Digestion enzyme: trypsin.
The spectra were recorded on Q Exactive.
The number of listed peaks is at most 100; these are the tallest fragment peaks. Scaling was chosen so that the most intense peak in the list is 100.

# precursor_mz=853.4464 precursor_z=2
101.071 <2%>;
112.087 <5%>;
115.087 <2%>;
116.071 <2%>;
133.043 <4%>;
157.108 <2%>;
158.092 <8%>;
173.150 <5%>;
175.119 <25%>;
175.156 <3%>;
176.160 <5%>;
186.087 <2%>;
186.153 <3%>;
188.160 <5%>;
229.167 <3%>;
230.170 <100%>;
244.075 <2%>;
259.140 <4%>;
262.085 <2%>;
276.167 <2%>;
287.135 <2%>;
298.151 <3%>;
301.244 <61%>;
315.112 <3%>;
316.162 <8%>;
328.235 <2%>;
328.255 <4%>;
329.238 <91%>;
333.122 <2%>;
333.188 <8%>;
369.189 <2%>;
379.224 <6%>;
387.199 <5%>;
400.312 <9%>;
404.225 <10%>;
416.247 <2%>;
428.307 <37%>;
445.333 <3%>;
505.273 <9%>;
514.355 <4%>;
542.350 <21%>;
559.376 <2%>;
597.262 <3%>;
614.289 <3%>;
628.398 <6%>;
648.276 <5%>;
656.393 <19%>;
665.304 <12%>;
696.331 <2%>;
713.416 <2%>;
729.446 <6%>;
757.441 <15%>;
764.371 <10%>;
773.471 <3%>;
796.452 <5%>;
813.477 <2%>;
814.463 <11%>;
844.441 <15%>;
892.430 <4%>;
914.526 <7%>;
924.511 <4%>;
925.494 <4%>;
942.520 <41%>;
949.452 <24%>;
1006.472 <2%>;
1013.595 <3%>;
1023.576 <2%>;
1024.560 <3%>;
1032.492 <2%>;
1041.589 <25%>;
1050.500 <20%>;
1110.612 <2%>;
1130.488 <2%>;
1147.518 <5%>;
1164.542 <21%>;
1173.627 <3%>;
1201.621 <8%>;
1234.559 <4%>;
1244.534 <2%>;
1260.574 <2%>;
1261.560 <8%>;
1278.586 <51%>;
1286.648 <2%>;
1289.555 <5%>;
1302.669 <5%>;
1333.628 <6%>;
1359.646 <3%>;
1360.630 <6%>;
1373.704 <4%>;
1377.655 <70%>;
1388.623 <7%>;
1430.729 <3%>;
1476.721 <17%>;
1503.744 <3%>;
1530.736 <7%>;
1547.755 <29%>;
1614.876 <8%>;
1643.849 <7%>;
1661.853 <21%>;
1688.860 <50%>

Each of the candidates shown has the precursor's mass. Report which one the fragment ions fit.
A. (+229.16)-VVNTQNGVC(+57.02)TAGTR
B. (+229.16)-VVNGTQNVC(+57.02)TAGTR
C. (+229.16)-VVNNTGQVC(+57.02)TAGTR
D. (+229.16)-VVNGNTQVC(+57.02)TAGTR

Option C. b and y ions matched to peaks: 19 for A, 20 for B, 25 for C and 22 for D.

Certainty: 99%
Peak identities:
y1	175.119
y2	276.167
y3	333.188
y4	404.225
y5	505.273
y6	665.304
y7	764.371
y8	892.430
y9	949.452
y10	1050.500
y11	1164.542
y12	1278.586
y13	1377.655
b1	329.238
b2	428.307
b3	542.350
b4	656.393
b5	757.441
b6	814.463
b7	942.520
b8	1041.589
b9	1201.621
b10	1302.669
b11	1373.704
b12	1430.729
y1-H2O	157.108
y1-NH3	158.092
y2-NH3	259.140
y3-NH3	316.162
y4-NH3	387.199
y6-NH3	648.276
y10-H2O	1032.492
y11-NH3	1147.518
y12-H2O	1260.574
y12-NH3	1261.560
y13-H2O	1359.646
y13-NH3	1360.630
b6-H2O	796.452
b7-H2O	924.511
b7-NH3	925.494
b8-H2O	1023.576
b8-NH3	1024.560
a1	301.244
a2	400.312
a3	514.355
a4	628.398
a5	729.446
a7	914.526
a8	1013.595
a9	1173.627
p-H2O++	844.441
internal GQ	186.087
internal C(+57.02)T-H2O	244.075
internal C(+57.02)T	262.085
internal TGQ	287.135
internal C(+57.02)TA-H2O	315.112
internal C(+57.02)TA	333.122
Imm-Q	101.071
Imm-R-NH3	112.087
Imm-C(cam)	133.043
whole tag	230.170